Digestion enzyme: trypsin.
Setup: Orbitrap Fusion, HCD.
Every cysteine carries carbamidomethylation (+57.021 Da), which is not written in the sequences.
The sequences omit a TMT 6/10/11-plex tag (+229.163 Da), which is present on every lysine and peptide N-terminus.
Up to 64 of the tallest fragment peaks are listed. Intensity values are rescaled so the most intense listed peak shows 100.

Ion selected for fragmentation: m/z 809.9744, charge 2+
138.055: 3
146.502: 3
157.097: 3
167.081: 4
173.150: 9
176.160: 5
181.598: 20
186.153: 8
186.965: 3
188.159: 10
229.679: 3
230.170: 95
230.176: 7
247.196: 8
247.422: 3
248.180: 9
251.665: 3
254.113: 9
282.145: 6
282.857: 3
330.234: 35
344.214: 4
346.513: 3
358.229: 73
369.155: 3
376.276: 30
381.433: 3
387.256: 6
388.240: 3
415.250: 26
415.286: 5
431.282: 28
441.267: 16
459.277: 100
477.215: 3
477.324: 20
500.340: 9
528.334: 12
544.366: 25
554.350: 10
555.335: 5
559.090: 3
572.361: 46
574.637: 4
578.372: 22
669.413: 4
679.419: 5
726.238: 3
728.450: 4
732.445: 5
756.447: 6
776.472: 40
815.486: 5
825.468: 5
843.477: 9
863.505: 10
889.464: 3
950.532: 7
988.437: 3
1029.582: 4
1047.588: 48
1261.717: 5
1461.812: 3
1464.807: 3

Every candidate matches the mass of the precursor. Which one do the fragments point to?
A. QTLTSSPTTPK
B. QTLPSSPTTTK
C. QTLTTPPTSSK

B, namely QTLPSSPTTTK. b and y ion matches: 6 for A, 15 for B and 6 for C.

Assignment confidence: 99%
Fragment annotation: {"whole tag": 230.17, "a1": 330.23, "b1": 358.23, "y1": 376.28, "a2": 431.28, "b2-18": 441.27, "b2": 459.28, "y2": 477.32, "a3": 544.37, "b3-18": 554.35, "b3-17": 555.34, "b3": 572.36, "y3": 578.37, "b4": 669.41, "y4": 679.42, "a5": 728.45, "b5": 756.45, "y5": 776.47, "a6": 815.49, "b6-18": 825.47, "b6": 843.48, "y6": 863.51, "y7": 950.53, "y8-18": 1029.58, "y8": 1047.59, "y10": 1261.72}